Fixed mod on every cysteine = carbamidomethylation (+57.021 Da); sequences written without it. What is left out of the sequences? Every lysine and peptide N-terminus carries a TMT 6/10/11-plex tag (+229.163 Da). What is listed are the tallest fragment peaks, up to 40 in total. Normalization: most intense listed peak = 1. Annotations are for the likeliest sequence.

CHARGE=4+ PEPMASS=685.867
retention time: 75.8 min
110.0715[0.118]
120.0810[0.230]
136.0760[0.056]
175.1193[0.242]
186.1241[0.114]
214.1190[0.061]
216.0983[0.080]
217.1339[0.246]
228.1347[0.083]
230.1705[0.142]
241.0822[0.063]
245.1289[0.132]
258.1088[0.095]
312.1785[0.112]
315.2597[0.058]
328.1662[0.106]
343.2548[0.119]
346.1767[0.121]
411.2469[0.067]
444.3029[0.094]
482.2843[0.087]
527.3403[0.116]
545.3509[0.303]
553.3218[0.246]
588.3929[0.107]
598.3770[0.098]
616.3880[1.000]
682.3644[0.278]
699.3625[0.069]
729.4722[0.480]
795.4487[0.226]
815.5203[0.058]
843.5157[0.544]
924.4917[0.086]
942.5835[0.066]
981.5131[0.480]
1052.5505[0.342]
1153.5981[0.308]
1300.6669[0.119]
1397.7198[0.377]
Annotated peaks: 175.1193 y1 +R | 312.1785 y2 +H | 411.2469 y3 +V | 482.2843 y4 +A | 553.3218 y5 +A | 682.3644 y6 +E | 795.4487 y7 +I | 924.4917 y8 +E | 981.5131 y9 +G | 1052.5505 y10 +A | 1153.5981 y11 +T | 1300.6669 y12 +F | 1397.7198 y13 +P | 699.3625 y13++ | 343.2548 b1 +I | 444.3029 b2 +T | 545.3509 b3 +T | 616.3880 b4 +A | 729.4722 b5 +I | 843.5157 b6 +N | 942.5835 b7 +V | 527.3403 b3-H2O | 598.3770 b4-H2O | 315.2597 a1 | 588.3929 a4 | 815.5203 a6 | 186.1241 int(NV-CO) | 214.1190 int(NV) | 216.0983 int(SQ) | 217.1339 int(PF-CO) | 228.1347 int(IN) | 245.1289 int(PF) | 258.1088 int(QE) | 328.1662 int(PFT-H2O) | 346.1767 int(PFT) | 110.0715 immonium H | 120.0810 immonium F | 230.1705 tag ion
Sequence: ITTAINVGSQEPFTAGEIEAAVHR
Estimated probability: 99%
Bond coverage: 20 of 23
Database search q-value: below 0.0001
Taxon: Drosophila melanogaster
Residues whose order the peaks leave open: G8-E11

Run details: The sample material stems from Drosophila melanogaster. Conditions of this sample: extract: iPOND streptavidin pull-down of EdU-labelled nascent chromatin; multiplexed conditions: EdU pulse and thymidine chase replicates. Digestion was done with trypsin. Note that fragmentation was by HCD.